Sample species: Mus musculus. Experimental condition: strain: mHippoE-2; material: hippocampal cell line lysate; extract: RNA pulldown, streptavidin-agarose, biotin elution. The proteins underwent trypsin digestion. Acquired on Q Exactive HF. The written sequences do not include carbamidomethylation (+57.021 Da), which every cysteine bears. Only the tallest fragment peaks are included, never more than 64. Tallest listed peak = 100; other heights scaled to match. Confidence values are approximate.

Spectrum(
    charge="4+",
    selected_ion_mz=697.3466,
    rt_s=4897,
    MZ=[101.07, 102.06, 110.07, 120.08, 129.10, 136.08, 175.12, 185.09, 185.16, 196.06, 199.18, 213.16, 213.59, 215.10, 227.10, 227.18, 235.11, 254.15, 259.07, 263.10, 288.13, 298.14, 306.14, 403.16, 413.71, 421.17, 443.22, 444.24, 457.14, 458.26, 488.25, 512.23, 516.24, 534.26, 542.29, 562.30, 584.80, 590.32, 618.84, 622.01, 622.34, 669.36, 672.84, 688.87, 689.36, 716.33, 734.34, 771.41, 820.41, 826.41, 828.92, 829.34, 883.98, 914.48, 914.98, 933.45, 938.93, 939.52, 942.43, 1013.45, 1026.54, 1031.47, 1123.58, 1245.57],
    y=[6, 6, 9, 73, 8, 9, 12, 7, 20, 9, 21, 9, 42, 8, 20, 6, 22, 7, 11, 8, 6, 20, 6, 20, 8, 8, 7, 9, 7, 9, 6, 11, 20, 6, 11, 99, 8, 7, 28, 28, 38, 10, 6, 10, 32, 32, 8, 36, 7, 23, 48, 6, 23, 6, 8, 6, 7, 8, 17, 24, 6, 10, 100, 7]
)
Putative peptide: EM[Oxidation]SEKLPEAVDFGTLPSLHFVHMR
Est. probability: 99%
Bonds covered: 13 of 23; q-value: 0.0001; Protein's organism: Mus musculus; Measured neutral mass: 2785.357 Da
Matched peaks: a1 102.06, H immonium 110.07, F immonium 120.08, y1 175.12, int PS 185.09, int VD 215.10, int PE 227.10, int DF-CO 235.11, b2-H2O 259.07, int DF 263.10, int FGT-H2O 288.13, int PEA 298.14, int FGT 306.14, y6++ 413.71, int DFGT 421.17, y3 443.22, int SEKL 458.26, int PEAVD 512.23, b9++ 516.24, y4 542.29, y9++ 562.30, y10++ 618.84, y11++ 669.36, y12-H2O++ 688.87, y5 689.36, b6-H2O 716.33, b6 734.34, y13++ 771.41, y14-NH3++ 820.41, y6 826.41, y14++ 828.92, b8-H2O 942.43, b9-H2O 1013.45, y8 1026.54, b9 1031.47, y9 1123.58, b11 1245.57